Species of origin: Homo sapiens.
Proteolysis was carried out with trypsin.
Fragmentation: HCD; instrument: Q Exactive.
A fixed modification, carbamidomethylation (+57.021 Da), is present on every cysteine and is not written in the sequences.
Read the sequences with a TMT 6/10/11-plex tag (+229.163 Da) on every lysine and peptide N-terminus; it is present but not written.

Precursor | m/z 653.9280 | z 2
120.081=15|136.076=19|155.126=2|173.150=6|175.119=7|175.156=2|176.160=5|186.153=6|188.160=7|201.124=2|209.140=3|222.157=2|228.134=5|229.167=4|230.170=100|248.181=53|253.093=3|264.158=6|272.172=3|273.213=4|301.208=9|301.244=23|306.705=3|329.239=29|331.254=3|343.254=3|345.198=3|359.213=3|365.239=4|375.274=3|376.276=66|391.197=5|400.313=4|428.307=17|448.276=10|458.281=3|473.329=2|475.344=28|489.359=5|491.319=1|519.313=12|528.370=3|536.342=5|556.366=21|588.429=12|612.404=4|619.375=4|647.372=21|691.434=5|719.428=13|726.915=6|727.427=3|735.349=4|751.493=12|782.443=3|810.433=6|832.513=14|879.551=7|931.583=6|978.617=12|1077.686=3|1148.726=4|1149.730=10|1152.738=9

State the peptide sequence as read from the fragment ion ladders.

Precursor neutral mass is 1305.841 Da (m/z 653.9280, charge state 2+).

y series | from C-terminus | start H2O + H+ (19.018):
y1 376.276: +357.258 = K(+229.16)
y2 475.344: +99.068 = V
y3 588.429: +113.085 = L/I
y4 751.493: +163.064 = Y
y5 879.551: +128.058 = Q
y6 978.617: +99.066 = V
Intact peptide (MH+) less the final y ion: 328.23 = V with the terminal +229.16

b series | from N-terminus | start H+ (1.007):
b1 329.239: +328.232 = V with the terminal +229.16
b2 428.307: +99.068 = V
b3 556.366: +128.059 = Q
b4 719.428: +163.062 = Y
b5 832.513: +113.085 = L/I
b6 931.583: +99.070 = V
The last b ion falls 357.26 short of MH+ minus water, which corresponds to K(+229.16)

The peptide assignment is VVQYLVK, for which the calculated mass is 1305.843 Da. These steps cannot tell L from I.

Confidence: secure, 99%
Assignments: 230.170 [cleaved tag]; 376.276 [y1]; 329.239 [b1]; 475.344 [y2]; 301.244 [a1]; 556.366 [b3]; 136.076 [imm. Y]; 428.307 [b2]; 832.513 [b5]; 719.428 [b4]; 588.429 [y3]; 751.493 [y4]; 978.617 [y6]; 879.551 [y5]; 931.583 [b6]; 228.134 [int VQ]; 391.197 [int VQY]; 691.434 [a4]; 400.313 [a2]; 528.370 [a3]